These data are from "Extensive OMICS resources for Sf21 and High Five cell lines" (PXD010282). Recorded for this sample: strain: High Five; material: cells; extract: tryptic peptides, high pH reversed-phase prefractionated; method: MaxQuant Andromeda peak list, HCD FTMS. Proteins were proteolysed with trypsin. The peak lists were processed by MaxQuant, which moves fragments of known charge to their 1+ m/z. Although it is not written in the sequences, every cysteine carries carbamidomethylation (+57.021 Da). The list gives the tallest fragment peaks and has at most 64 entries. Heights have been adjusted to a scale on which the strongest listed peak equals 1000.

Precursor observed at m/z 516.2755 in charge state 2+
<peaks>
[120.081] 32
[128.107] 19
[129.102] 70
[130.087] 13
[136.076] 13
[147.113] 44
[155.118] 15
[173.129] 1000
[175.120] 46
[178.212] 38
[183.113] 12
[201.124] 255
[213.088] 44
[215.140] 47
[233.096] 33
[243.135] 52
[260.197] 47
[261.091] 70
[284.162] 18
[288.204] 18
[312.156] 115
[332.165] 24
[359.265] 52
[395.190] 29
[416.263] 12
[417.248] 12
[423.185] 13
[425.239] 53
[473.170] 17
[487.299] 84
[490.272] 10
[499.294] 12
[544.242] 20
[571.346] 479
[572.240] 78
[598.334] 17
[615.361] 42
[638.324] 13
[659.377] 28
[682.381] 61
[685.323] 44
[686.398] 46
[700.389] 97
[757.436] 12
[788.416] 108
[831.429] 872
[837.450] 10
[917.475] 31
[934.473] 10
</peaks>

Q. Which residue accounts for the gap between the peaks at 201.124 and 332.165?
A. Observed difference: 131.041. Matching residue: methionine (M). Residue mass: 131.040.

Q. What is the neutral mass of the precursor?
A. 1030.536 Da, which is the difference m/z − 1.00728 multiplied by 2.

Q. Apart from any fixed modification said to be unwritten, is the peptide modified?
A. No.

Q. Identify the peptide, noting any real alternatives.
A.
#1 TVMEPDVLK - confident, 99%

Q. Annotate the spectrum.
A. 129.102: y1-18 | 130.087: y1-17 | 147.113: y1 | 173.129: a2 | 183.113: b2-18 | 201.124: b2 | 213.088: internal PD | 233.096: internal ME-28 | 260.197: y2 | 261.091: internal ME | 312.156: internal PDV | 332.165: b3 | 359.265: y3 | 425.239: internal PDVL | 473.170: internal MEPD | 571.346: y5 | 682.381: y6-18 | 700.389: y6 | 831.429: y7

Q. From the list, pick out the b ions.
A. b2 and b3.

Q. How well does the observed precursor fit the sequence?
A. The theoretical value, m/z 516.2757, yields a relative error of -0.4 ppm.